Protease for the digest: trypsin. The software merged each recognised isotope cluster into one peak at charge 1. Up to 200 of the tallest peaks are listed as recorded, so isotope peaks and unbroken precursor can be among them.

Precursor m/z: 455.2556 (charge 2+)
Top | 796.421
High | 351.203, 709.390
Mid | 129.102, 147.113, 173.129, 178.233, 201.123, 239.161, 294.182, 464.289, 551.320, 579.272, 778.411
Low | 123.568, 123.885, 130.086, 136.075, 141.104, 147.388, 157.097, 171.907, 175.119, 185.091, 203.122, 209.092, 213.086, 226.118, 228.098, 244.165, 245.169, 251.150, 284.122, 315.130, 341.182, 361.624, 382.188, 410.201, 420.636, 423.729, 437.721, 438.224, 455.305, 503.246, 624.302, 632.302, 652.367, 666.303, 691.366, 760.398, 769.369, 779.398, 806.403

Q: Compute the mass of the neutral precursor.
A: First m/z − 1.00728, then × 2: 908.497 Da.

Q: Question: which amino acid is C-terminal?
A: Lysine, symbol K.

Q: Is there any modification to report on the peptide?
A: No, none.

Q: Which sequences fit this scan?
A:
1. ISGTSIGFK - 99%

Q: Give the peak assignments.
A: y1-H2O = 129.102, y1-NH3 = 130.086, y1 = 147.113, a2 = 173.129, b2 = 201.123, y2 = 294.182, b4-H2O = 341.182, y3 = 351.203, y4 = 464.289, y5 = 551.320, y6 = 652.367, y7 = 709.390, y8-H2O = 778.411, y8-NH3 = 779.398, y8 = 796.421

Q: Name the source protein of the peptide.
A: MAP/microtubule affinity-regulating kinase 3 (LOC118276662, A0A9R0EZ57, Spodoptera frugiperda), residues 1062 to 1070; number of other genes with the same peptide: 2.

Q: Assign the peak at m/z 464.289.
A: m/z 464.289: y4, the last 4 residues (IGFK), charge 1+.

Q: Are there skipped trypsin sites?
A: None were missed.